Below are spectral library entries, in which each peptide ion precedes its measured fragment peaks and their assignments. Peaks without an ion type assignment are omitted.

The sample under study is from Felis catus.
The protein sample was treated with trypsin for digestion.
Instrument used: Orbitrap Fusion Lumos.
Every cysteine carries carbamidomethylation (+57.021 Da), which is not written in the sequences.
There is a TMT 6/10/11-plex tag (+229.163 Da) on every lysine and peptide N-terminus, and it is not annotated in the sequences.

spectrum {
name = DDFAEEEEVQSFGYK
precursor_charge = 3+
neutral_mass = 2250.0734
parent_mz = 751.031
102.054; 26% (immonium E)
120.080; 48% (immonium F)
136.075; 32% (immonium Y)
230.169; 84% (tag ion)
376.274; 100% (y1)
539.337; 43% (y2)
596.358; 80% (y3)
678.323; 31% (b4)
743.428; 26% (y4)
807.368; 49% (b5)
830.456; 44% (y5)
936.408; 35% (b6)
958.508; 19% (y6)
1065.452; 38% (b7)
1194.494; 52% (b8)
1293.562; 14% (b9)
}
Posterior probability: 0.99